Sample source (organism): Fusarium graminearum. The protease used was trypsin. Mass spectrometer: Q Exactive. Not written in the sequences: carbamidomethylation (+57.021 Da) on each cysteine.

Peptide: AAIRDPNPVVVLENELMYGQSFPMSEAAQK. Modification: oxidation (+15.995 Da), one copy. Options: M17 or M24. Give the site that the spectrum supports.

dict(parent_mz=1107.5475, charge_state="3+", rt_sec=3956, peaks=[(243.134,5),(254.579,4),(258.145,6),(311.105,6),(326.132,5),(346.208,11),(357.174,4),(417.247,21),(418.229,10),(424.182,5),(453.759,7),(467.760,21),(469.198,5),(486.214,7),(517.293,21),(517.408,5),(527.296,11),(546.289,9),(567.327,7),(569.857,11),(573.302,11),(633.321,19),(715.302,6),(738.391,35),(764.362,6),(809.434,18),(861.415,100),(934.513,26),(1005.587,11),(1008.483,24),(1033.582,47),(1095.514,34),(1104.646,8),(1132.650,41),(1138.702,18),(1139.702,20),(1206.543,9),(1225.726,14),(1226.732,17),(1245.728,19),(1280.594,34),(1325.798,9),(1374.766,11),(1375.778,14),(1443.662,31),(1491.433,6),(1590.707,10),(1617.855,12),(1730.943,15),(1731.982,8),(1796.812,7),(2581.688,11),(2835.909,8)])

The position is M17, as in AAIRDPNPVVVLENELM[+15.9949]YGQSFPMSEAAQK. y8 at 861.415, y10 at 1095.514 and y12 at 1280.594 can be explained by M17 but not by M24.

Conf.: 0.99
Matched peaks: y3 = 346.208, y4 = 417.247, y5 = 546.289, y6 = 633.321, y7 = 764.362, y8 = 861.415, y9 = 1008.483, y10 = 1095.514, y12 = 1280.594, y13 = 1443.662, y14 = 1590.707, b5 = 527.296, b7 = 738.391, b8 2+ = 418.229, b9 = 934.513, b9 2+ = 467.760, b10 = 1033.582, b10 2+ = 517.293, b11 = 1132.650, b12 = 1245.728, b13 = 1374.766, b15 = 1617.855, b15 2+ = 809.434, b16 = 1730.943, y2-NH3 = 258.145, y11-NH3 = 1206.543, a10 = 1005.587, internal LE = 243.134, internal M[+15.9949]Y = 311.105, internal DPNP = 424.182, b13 isotope = 1375.778